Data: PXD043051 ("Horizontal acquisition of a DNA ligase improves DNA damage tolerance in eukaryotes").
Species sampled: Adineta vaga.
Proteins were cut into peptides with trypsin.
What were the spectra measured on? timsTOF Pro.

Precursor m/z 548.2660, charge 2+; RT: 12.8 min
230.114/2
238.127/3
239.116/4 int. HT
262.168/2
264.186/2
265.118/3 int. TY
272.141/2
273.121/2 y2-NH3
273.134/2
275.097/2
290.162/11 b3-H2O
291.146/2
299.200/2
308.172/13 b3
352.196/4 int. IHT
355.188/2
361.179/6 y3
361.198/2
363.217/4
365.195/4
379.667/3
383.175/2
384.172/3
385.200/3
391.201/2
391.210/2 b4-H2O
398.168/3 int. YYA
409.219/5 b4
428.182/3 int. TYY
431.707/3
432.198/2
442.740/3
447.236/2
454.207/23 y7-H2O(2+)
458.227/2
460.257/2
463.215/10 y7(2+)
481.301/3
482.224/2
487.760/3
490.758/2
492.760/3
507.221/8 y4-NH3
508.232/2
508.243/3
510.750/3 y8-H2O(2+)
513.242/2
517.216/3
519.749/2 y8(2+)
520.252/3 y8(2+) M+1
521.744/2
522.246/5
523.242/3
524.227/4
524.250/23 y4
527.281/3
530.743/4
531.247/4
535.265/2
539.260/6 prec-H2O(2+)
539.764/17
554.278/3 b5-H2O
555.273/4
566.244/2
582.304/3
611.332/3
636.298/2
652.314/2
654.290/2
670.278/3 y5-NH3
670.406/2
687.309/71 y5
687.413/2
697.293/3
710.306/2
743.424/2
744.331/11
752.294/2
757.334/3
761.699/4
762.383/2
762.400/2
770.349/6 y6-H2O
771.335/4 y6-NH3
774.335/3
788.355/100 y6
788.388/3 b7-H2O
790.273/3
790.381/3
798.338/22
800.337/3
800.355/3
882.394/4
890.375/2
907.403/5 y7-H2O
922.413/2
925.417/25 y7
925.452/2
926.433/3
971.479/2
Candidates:
- GIHTYYADR | near certain, 99%
Modified residues: none
Matched intensity: 60%
Cleavages seen: 6 of 8
Precursor neutral mass: 1094.517 Da
Order not fixed by the main ion series: A7-R9